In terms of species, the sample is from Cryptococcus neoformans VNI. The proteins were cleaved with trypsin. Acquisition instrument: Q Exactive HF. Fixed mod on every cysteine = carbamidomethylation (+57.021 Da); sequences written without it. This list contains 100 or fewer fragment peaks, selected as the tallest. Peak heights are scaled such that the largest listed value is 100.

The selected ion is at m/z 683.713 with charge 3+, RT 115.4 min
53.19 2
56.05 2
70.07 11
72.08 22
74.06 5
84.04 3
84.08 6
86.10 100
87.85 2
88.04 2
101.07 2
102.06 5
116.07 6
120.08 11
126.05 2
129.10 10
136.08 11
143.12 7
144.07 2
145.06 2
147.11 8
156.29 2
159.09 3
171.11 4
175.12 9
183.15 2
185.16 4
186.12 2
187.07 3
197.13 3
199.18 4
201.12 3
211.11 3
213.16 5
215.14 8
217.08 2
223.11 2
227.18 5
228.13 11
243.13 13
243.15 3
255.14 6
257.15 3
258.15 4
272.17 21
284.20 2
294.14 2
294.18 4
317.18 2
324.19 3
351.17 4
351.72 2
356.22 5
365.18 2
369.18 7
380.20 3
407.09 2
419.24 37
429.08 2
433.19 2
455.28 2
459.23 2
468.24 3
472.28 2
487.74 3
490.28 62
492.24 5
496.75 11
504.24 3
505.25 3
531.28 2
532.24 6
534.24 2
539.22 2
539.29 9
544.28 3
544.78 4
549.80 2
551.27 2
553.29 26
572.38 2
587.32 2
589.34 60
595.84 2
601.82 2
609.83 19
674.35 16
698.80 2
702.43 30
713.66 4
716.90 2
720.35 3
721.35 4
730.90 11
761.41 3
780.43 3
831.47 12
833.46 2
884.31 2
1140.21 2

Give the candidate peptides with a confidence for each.
KNHNGPLSSGLLELVAFPR [99%]

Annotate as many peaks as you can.
70.07 is imm. P; 72.08 is imm. V; 84.04 is imm. E-H2O; 84.08 is imm. K-NH3; 86.10 is imm. L/I; 102.06 is imm. E; 120.08 is imm. F; 143.12 is GL-CO internal; 145.06 is SG internal; 171.11 is GL internal; 175.12 is y1; 185.16 is LV-CO internal; 199.18 is LL-CO internal; 201.12 is LS internal; 213.16 is LV internal; 215.14 is LE-CO internal; 227.18 is LL internal; 243.13 is LE internal; 243.15 is b2; 255.14 is y2-NH3; 258.15 is SGL internal; 272.17 is y2; 284.20 is GLL internal; 351.72 is y6^2; 356.22 is LLE internal; 380.20 is b3; 419.24 is y3; 455.28 is LELV internal; 459.23 is b9-H2O^2; 468.24 is b9^2; 487.74 is b10-H2O^2; 490.28 is y4; 496.75 is b10^2; 534.24 is b5-NH3; 544.28 is b11-H2O^2; 544.78 is b11-NH3^2; 553.29 is b11^2; 589.34 is y5; 609.83 is b12^2; 674.35 is b13^2; 702.43 is y6; 730.90 is b14^2; 761.41 is b7; 780.43 is b15^2; 831.47 is y7

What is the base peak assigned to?
At m/z 86.10: imm. L/I, corresponding to the immonium ion of leucine or isoleucine.